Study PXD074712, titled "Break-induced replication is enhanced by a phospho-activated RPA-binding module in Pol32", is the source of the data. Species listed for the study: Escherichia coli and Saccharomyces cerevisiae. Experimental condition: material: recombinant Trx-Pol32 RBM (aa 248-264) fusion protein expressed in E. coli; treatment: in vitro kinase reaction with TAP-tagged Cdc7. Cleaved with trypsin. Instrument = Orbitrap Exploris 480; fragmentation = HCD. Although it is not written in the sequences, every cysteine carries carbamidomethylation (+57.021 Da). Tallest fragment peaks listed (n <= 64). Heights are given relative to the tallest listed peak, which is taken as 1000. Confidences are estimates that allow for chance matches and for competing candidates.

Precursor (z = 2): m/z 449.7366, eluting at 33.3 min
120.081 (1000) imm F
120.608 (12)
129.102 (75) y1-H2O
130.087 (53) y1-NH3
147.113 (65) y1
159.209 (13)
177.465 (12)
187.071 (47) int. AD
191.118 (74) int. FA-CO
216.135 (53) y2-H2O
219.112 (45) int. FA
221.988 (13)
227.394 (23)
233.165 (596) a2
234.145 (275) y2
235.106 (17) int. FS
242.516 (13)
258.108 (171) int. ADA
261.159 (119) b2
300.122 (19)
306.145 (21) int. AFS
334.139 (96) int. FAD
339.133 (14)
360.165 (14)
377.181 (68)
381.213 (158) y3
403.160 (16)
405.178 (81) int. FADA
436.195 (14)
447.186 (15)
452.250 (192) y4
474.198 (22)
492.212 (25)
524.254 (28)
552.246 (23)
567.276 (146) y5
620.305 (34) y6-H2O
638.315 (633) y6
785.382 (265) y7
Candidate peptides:
1. LFADAFSK (0.99)
Theoretical neutral mass: 897.4596 Da
Intensity explained: 92%
Backbone bonds with an ion: 7 of 7
Measured neutral mass: 897.459 Da